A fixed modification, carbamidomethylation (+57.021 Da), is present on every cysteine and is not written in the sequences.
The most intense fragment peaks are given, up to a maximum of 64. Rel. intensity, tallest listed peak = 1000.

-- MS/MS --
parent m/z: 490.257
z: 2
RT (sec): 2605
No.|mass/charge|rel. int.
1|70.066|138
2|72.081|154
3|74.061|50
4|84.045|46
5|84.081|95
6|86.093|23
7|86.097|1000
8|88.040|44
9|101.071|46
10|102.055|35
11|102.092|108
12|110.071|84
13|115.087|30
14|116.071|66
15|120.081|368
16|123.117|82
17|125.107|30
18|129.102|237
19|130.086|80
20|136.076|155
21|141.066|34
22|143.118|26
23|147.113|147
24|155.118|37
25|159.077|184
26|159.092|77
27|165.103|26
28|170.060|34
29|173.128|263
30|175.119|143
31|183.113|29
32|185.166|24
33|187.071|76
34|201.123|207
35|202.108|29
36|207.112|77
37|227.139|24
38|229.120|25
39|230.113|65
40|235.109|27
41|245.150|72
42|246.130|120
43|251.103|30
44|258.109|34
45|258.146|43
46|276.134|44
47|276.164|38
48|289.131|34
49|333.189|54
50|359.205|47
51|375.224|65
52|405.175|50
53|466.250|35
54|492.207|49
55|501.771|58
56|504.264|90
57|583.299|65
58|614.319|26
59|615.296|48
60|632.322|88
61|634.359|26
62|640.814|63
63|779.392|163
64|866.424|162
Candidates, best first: {"LSFQEVEK": "99%"}
Protein's organism: Ectocarpus siliculosus
Peak identities: 72.08 imm V, 84.05 imm E-H2O, 84.08 imm K-NH3, 86.10 imm L/I, 101.07 imm Q, 102.06 imm E, 120.08 imm F, 129.10 y1-H2O, 130.09 y1-NH3, 147.11 y1, 173.13 a2, 183.11 b2-H2O, 201.12 b2, 207.11 int. SF-CO, 229.12 int. EV, 230.11 int. QE-CO, 235.11 int. SF, 258.11 int. QE, 258.15 y2-H2O, 276.13 int. FQ, 375.22 y3, 405.18 int. FQE, 492.21 int. SFQE, 504.26 y4, 614.32 y5-H2O, 615.30 y5-NH3, 632.32 y5, 779.39 y6, 866.42 y7

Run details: Organism: Ectocarpus siliculosus. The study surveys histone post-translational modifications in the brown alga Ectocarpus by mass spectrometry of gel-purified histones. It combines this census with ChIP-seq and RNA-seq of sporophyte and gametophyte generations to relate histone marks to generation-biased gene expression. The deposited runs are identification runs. Recorded for this sample: strain: Ec32; material: histones from isolated nuclei; extract: acid-extracted histones, SDS-PAGE gel band, protease digest. Protein cleavage by trypsin. Spectra were recorded on Q Exactive HF-X using HCD fragmentation.